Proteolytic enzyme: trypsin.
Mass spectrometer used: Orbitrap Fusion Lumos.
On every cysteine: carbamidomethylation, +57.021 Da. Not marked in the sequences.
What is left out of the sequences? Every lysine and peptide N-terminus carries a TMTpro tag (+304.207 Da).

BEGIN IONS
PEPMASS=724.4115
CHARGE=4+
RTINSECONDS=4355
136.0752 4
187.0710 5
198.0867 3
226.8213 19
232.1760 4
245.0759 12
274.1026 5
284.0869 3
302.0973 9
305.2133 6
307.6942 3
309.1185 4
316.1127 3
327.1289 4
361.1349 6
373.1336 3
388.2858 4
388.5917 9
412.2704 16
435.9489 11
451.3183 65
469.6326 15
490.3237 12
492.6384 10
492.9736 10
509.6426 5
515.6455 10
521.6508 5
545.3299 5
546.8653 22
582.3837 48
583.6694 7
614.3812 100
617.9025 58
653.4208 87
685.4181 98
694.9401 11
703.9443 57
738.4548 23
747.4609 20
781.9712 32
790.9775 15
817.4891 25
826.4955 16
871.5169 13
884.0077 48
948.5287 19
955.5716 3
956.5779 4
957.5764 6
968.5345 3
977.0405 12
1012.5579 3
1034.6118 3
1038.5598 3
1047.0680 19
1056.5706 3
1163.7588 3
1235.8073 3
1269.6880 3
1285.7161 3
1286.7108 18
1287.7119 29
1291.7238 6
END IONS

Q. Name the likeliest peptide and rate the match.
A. LKELAAATSSADEGASVAYK (confidence 99%)

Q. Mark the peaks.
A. 614.3812 y2, 685.4181 y3, 653.4208 b7++, 451.3183 y1, 617.9025 b6++, 703.9443 b8++, 884.0077 b12++, 582.3837 b5++, 781.9712 b10-H2O++, 817.4891 b11-H2O++, 738.4548 b9-H2O++, 546.8653 b4++, 747.4609 b9++, 1047.0680 b16-H2O++, 948.5287 b13++, 826.4955 b11++, 790.9775 b10++, 871.5169 y5, 490.3237 b3++, 977.0405 b14++, 245.0759 internal-DE, 694.9401 b8-H2O++, 302.0973 internal-DEG, 361.1349 internal-SSAD, 305.2133 whole tag, 274.1026 internal-SAD, 187.0710 internal-AD, 136.0752 Imm-Y, 968.5345 b14-NH3++, 1012.5579 b15++, 1163.7588 b5, 316.1127 internal-ADE, 373.1336 internal-ADEG, 284.0869 internal-DEG-H2O, 307.6942 y2++

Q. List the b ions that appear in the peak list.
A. b3, b4, b5, b6, b7, b8, b9, b10, b11, b12, b13, b14 and b15.

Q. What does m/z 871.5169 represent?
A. The identity of the m/z 871.5169 peak is y5: the last 5 residues (SVAYK), charge 1+.

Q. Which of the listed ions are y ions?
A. y1, y2, y3 and y5.

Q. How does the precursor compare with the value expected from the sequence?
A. The expected m/z is 724.4127, making the error -1.7 ppm.